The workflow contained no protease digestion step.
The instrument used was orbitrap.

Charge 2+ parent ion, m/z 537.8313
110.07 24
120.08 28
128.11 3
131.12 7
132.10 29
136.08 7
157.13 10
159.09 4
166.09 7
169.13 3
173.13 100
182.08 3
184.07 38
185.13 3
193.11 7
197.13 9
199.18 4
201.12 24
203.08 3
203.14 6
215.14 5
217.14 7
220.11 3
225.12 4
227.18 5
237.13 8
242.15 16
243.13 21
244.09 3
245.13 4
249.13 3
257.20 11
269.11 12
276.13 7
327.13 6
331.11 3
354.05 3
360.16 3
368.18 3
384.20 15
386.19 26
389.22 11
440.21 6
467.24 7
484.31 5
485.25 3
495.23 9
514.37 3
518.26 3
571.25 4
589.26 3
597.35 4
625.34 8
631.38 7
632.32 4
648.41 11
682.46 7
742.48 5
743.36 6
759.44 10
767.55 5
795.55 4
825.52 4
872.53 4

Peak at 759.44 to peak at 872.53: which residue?
The peaks are 113.09 apart, matching leucine or isoleucine (L/I) with residue mass 113.08.

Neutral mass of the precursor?
It is 1073.648 Da, since (m/z − 1.00728) × 2 gives that value.

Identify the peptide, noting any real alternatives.
#1 LLEKFQIAL: 95%

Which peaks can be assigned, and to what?
132.10 y1; 120.08 immonium F; 759.44 b6; 631.38 b5; 203.14 y2; 484.31 b4; 227.18 b2; 199.18 a2; 872.53 b7; 185.13 y2-H2O